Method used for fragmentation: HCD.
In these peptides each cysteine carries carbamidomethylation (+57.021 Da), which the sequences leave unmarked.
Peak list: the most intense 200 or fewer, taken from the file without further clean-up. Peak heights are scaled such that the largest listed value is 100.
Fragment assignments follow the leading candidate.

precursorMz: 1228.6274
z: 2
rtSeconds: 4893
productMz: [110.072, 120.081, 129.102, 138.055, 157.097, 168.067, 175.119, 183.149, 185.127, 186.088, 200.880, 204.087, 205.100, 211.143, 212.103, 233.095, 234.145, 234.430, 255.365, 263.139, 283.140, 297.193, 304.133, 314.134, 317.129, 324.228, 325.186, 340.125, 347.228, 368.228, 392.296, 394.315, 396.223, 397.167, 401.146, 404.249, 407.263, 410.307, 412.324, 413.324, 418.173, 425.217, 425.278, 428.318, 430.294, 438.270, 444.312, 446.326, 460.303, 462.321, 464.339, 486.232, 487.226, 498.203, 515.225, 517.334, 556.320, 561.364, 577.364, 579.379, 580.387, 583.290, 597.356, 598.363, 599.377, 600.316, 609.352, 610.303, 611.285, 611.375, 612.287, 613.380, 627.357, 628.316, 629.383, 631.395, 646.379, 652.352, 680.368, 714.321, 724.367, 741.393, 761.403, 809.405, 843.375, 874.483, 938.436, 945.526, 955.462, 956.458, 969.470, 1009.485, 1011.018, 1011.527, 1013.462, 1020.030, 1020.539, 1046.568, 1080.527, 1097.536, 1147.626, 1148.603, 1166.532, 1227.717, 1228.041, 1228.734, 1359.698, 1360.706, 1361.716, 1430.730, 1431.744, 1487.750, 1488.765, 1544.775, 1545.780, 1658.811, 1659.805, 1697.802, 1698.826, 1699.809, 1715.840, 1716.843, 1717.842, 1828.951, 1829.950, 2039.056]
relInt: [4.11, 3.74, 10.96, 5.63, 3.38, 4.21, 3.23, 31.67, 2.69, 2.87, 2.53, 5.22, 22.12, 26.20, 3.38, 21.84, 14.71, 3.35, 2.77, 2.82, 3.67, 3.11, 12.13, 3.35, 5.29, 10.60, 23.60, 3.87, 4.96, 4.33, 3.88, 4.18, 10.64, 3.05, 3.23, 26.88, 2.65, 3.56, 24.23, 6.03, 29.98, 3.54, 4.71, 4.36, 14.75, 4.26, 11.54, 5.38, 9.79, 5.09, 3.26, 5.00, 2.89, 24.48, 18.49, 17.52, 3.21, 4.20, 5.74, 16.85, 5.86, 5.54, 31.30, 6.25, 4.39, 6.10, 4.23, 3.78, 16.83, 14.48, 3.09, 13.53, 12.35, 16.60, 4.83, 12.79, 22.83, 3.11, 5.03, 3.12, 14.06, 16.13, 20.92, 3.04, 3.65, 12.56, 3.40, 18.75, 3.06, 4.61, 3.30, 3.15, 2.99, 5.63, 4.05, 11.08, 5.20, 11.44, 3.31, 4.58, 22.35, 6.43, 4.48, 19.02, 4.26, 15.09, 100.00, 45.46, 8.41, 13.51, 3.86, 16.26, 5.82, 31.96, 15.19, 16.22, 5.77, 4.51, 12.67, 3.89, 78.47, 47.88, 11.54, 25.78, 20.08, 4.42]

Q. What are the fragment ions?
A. 1359.698 y13; 1715.840 y18; 1716.843 y18 13C; 1360.706 y13 13C; 1544.775 y16; 183.149 internal PI-CO; 418.173 b4; 404.249 y4; 211.143 internal PI; 498.203 b5-NH3; 325.186 internal NPI; 646.379 y6; 1147.626 y11; 205.100 a2; 233.095 b2; 761.403 y7; 945.526 y9; 515.225 b5; 517.334 y5; 611.285 b6-NH3; 628.316 b6; 1487.750 y15; 1658.811 y17; 741.393 b7; 1545.780 y16 13C; 234.145 y2; 724.367 b7-NH3; 1430.730 y14; 1698.826 y18-NH3; 874.483 y8; 304.133 b3; 1717.842 y18 13C2; 1046.568 y10; 1020.030 y21^2; 129.102 y1-H2O; 396.223 internal ANPI; 324.228 internal PII; 1361.716 y13 13C2; 600.316 a6; 1488.765 y15 13C; 1659.805 y17 13C; 1011.527 y21-NH3^2; 317.129 internal MAN; 1020.539 y21^2 13C; 347.228 y3; 1097.536 b12; 2039.056 y21; 438.270 internal NPII; 1431.744 y14 13C; 610.303 b6-H2O; 283.140 internal ANP; 212.103 internal NP; 314.134 internal PDT; 969.470 b10; 401.146 b4-NH3; 1009.485 b11-NH3; 612.287 b6-NH3 13C; 1011.018 y21-H2O^2; 186.088 internal AN; 185.127 internal AL

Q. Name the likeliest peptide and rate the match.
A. TMANPIIGNGGAPDTTALDELGLSK - very strong, 99%

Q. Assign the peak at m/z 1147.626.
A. For m/z 1147.626, the assignment is y11: the last 11 residues (TTALDELGLSK), charge 1+.

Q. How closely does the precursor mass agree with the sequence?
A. The calculated m/z is 1228.6205, so the error is +5.6 ppm.